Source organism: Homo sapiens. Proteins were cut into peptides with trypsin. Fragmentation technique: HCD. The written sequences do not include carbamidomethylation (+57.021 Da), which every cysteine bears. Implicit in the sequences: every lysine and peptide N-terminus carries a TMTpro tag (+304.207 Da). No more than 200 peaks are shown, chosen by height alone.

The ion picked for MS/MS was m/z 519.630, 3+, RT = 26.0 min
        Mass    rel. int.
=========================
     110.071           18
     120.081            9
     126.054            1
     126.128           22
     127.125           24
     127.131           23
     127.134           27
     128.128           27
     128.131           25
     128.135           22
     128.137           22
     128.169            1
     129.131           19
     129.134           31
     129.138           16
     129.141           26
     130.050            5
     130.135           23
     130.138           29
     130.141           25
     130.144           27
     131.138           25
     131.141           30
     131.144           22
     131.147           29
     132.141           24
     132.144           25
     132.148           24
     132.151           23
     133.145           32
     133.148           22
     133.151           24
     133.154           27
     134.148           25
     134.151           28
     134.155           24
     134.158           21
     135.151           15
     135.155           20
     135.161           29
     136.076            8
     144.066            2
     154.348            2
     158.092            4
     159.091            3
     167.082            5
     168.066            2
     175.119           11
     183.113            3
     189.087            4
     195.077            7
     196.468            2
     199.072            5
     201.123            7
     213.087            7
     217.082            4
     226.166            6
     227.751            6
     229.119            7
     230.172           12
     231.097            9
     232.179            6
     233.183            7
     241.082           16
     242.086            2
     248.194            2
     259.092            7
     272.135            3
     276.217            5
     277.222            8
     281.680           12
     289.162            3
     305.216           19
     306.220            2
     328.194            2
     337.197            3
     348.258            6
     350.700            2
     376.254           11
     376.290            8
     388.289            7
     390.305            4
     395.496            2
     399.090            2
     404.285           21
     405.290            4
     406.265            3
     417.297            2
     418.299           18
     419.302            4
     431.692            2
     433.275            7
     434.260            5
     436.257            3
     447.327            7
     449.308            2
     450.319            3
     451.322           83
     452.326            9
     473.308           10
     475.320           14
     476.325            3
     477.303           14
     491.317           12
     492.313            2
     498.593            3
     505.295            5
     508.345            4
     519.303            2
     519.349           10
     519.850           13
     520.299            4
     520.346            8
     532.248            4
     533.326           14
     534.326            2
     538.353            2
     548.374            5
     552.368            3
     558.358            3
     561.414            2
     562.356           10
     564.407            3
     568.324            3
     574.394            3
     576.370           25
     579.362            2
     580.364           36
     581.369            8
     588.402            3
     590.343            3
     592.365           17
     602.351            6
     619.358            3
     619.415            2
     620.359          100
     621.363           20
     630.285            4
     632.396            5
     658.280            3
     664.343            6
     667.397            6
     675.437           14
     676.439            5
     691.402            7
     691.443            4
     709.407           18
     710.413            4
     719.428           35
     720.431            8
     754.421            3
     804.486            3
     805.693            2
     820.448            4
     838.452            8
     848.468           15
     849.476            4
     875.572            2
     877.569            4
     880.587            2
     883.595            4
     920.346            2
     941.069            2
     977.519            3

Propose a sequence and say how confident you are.
VSEVEEEK - confident, 99%

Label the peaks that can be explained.
reporter ion	126.128
reporter ion	127.125
reporter ion	127.131
reporter ion	127.134
reporter ion	128.128
reporter ion	128.131
reporter ion	128.135
reporter ion	128.137
reporter ion	129.131
reporter ion	129.134
reporter ion	129.138
reporter ion	129.141
reporter ion	130.135
reporter ion	130.138
reporter ion	130.141
reporter ion	130.144
reporter ion	131.138
reporter ion	131.141
reporter ion	131.144
reporter ion	131.147
reporter ion	132.141
reporter ion	132.144
reporter ion	132.148
reporter ion	132.151
reporter ion	133.145
reporter ion	133.148
reporter ion	133.151
reporter ion	133.154
reporter ion	134.148
reporter ion	134.151
reporter ion	134.155
reporter ion	134.158
reporter ion	135.151
reporter ion	135.155
reporter ion	135.161
internal SE-CO	189.087
internal SE-H2O	199.072
internal EV-CO	201.123
internal SE	217.082
y1^2	226.166
internal EV	229.119
internal EE-CO	231.097
internal EE-H2O	241.082
internal EE-H2O 13C	242.086
internal EE	259.092
y2-H2O^2	281.680
whole tag	305.216
whole tag 13C	306.220
a1	376.290
b1	404.285
b1 13C	405.290
y1	451.322
y1 13C	452.326
b2-H2O	473.308
b2	491.317
y2-H2O	562.356
y2	580.364
y2 13C	581.369
a3	592.365
b3-H2O	602.351
b3	620.359
b3 13C	621.363
y3-H2O	691.402
y3	709.407
y3 13C	710.413
b4	719.428
b4 13C	720.431
y4-H2O	820.448
y4	838.452
b5	848.468
b5 13C	849.476
b6	977.519